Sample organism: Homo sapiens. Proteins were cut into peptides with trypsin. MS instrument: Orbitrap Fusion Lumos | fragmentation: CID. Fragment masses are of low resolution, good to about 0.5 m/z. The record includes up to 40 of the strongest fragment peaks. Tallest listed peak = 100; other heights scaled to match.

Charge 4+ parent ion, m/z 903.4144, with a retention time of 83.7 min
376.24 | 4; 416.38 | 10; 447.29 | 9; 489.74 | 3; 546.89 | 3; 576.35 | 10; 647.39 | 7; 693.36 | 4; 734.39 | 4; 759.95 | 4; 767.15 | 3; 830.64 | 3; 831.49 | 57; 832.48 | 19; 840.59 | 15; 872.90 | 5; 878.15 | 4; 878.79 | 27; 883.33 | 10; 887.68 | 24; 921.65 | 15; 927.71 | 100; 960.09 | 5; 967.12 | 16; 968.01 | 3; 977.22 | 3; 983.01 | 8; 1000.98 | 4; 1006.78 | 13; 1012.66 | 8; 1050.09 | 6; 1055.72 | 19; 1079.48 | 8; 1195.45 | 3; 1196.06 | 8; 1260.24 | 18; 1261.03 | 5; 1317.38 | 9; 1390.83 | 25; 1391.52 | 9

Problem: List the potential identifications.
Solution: (+229.16)-SLEC(+57.02)VSHEVDSHYC(+57.02)PSC(+57.02)LENM(+15.99)PSAEAK(+229.16), probability 0.99

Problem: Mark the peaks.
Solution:
mz,ion
376.24,y_1
416.38,y_6(2+)
447.29,y_2
489.74,y_7(2+)
546.89,y_8(2+)
576.35,y_3
647.39,y_4
693.36,b_10(2+)
734.39,y_5
759.95,b_17(3+)
831.49,y_6
832.48,y_6+i
878.15,b_13-18(2+)
878.79,b_20(3+) or b_13-17(2+)
927.71,b_21(3+)
967.12,b_14(2+)
1055.72,b_25(3+) or y_25-17(3+)
1079.48,b_26(3+)
1195.45,b_18(2+)
1260.24,b_19(2+)
1317.38,b_20(2+)
1390.83,b_21(2+)

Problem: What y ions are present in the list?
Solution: y1, y2, y3, y4, y5, y6, y7 and y8.

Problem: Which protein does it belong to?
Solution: Dynactin subunit 4 (DCTN4, Q9UJW0), residues 38 to 64.

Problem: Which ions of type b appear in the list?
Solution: b10, b14, b17, b18, b19, b20, b21 and b26.

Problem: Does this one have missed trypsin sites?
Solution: No missed sites.